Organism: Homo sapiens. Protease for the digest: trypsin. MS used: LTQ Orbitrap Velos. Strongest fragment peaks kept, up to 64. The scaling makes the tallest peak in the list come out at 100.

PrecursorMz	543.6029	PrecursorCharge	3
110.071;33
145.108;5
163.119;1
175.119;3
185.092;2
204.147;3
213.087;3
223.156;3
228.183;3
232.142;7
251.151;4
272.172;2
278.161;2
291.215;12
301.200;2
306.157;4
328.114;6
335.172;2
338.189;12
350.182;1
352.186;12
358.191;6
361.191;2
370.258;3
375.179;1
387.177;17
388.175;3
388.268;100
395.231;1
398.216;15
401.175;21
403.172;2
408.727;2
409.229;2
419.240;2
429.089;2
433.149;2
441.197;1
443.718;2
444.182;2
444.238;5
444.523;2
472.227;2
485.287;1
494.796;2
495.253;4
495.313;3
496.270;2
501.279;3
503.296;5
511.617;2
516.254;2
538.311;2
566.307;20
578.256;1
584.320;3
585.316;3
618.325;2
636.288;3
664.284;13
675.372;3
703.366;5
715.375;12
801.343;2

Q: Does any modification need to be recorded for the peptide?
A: Yes, namely an iTRAQ 4-plex tag on the N-terminus, phosphorylation on S3 and an iTRAQ 4-plex tag on K12.

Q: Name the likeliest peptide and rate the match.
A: (+144.10)-SPS(+79.97)PAHLPDDPK(+144.10) [fairly confident]

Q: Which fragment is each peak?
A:
imm(H)	110.071
intact tag	145.108
PD-CO internal	185.092
a1	204.147
PD internal	213.087
HL-CO internal	223.156
b1	232.142
HL internal	251.151
y1	291.215
a2	301.200
PAH internal	306.157
PDD internal	328.114
b6-H3PO4^2	352.186
y5^2	358.191
y2-H2O	370.258
y2	388.268
b3-H3PO4	398.216
b6^2	401.175
b7-H3PO4^2	408.727
PAHL internal	419.240
PS(+79.97)PA internal	433.149
LPDD internal	441.197
y3-H2O	485.287
y3	503.296
b5-H3PO4	566.307
y4	618.325
a5	636.288
b5	664.284
b6-H3PO4	703.366
y5	715.375
b6	801.343

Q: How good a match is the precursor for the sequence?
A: m/z calculated: 543.6023. Resulting error: +1.1 ppm.